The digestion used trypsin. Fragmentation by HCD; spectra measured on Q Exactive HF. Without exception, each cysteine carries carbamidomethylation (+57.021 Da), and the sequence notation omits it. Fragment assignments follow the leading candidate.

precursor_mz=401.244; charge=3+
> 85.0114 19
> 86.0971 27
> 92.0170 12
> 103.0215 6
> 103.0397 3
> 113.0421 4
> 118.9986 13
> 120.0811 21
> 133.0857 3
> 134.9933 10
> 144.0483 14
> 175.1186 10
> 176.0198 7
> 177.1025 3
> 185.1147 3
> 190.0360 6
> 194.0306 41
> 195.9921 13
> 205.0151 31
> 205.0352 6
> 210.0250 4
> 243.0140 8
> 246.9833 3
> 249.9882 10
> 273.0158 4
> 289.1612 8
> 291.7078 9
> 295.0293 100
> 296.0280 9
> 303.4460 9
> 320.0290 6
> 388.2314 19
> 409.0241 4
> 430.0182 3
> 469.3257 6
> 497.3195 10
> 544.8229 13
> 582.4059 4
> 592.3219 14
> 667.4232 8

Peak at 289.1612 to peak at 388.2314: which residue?
The spacing of 99.0702 matches valine (V), whose residue mass is 99.0684.

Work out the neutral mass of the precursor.
Mass (neutral) 1200.710 Da, computed as (m/z − 1.00728) × 3.

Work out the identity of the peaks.
86.0971 -> imm L/I; 120.0811 -> imm F; 175.1186 -> y(1); 289.1612 -> y(2); 388.2314 -> y(3); 469.3257 -> a(5); 497.3195 -> b(5); 544.8229 -> y(10)++; 592.3219 -> y(5); 667.4232 -> b(7)

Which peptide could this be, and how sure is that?
  IIRGGIGFVNR - 0.99

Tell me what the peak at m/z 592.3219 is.
m/z 592.3219 is due to y(5), that is, the last 5 residues (GFVNR), charge 1+.

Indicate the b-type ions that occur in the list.
b5 and b7.

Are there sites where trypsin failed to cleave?
Uncut after R3; total 1.